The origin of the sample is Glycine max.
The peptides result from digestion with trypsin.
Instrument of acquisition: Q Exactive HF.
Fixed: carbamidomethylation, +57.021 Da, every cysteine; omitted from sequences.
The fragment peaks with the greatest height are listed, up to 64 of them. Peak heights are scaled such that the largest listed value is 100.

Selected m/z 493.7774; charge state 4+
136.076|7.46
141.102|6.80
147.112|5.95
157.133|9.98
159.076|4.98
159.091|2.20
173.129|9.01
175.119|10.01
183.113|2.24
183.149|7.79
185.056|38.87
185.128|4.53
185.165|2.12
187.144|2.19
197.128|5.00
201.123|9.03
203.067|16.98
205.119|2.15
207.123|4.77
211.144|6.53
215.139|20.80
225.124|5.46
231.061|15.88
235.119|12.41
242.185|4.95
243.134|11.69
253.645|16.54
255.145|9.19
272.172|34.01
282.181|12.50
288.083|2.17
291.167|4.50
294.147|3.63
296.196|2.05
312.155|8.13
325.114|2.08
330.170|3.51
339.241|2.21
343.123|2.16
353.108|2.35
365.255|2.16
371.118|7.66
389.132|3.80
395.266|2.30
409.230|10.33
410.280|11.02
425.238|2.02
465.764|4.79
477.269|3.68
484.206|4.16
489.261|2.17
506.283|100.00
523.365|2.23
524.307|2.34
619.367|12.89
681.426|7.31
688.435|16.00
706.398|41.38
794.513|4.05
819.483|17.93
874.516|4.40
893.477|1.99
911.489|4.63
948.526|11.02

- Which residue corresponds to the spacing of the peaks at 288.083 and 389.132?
  For a gap of 101.049, the match is threonine (T), with residue mass 101.048.

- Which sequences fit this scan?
    DDGTLKPLAIELSLPHPR - very strong

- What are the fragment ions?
  175.119 y1 +R, 272.172 y2 +P, 409.230 y3 +H, 205.119 y3(2+), 506.283 y4 +P, 253.645 y4(2+), 619.367 y5 +L, 706.398 y6 +S, 819.483 y7 +L, 948.526 y8 +E, 231.061 b2 +DD, 288.083 b3 +G, 389.132 b4 +T, 911.489 b9, 255.145 y2-17, 489.261 y4-17, 465.764 y8-18(2+), 371.118 b4-18, 484.206 b5-18, 893.477 b9-18, 203.067 a2, 157.133 int(LA-28), 159.076 int(GT), 173.129 int(LS-28), 183.113 int(LS-18), 183.149 int(PL-28), 185.128 int(LA), 187.144 int(TL-28), 197.128 int(TL-18), 201.123 int(LS), 207.123 int(PH-28), 211.144 int(PL), 215.139 int(TL), 225.124 int(IE-18), 235.119 int(PH), 242.185 int(LK), 243.134 int(IE), 282.181 int(PLA), 339.241 int(LKP), 395.266 int(PLAI), 524.307 int(PLAIE)

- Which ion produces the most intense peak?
  The peak at m/z 506.283 is the ion y4, which here means the last 4 residues (PHPR), charge 1+.

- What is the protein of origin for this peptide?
  Lipoxygenase (LOC100802459, I1KH70), residues 467 to 484; the same sequence is also encoded elsewhere (other genes: 1).